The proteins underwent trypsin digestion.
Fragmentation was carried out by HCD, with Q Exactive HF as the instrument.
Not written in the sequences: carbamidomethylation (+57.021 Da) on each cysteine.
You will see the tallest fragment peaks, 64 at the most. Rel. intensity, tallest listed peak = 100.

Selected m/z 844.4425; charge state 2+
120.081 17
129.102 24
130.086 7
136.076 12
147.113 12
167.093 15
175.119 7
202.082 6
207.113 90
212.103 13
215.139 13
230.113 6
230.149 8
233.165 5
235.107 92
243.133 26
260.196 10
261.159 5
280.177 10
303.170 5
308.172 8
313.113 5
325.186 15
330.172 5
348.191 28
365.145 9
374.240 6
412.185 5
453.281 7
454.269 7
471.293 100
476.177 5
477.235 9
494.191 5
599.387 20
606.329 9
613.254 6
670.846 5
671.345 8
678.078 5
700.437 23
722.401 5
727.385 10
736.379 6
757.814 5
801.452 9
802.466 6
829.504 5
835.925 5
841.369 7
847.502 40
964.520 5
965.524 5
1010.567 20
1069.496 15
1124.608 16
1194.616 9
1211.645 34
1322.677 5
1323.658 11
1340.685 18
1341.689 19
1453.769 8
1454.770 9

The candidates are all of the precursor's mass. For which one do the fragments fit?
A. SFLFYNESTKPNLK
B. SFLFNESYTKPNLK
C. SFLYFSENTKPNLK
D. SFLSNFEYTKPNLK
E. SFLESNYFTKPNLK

Choose E, SFLESNYFTKPNLK.

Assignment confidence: firm
Fragment matches: {"F immonium": 120.081, "y1-H2O": 129.102, "y1-NH3": 130.086, "Y immonium": 136.076, "y1": 147.113, "SN internal": 202.082, "a2": 207.113, "PN internal": 212.103, "LE-CO internal": 215.139, "TK internal": 230.149, "FL-CO internal": 233.165, "b2": 235.107, "LE internal": 243.133, "y2": 260.196, "FL internal": 261.159, "PNL internal": 325.186, "b3": 348.191, "SNY internal": 365.145, "y3": 374.240, "YFT internal": 412.185, "y4-H2O": 453.281, "y4-NH3": 454.269, "y4": 471.293, "b4": 477.235, "ESNY internal": 494.191, "y5": 599.387, "y10++": 606.329, "y11++": 670.846, "y11++ isotope": 671.345, "y6": 700.437, "y12++": 727.385, "prec-NH3++": 835.925, "b7": 841.369, "y7": 847.502, "y8": 1010.567, "y9": 1124.608, "y10-NH3": 1194.616, "y10": 1211.645, "y11-H2O": 1322.677, "y11-NH3": 1323.658, "y11": 1340.685, "y11 isotope": 1341.689, "y12": 1453.769, "y12 isotope": 1454.770}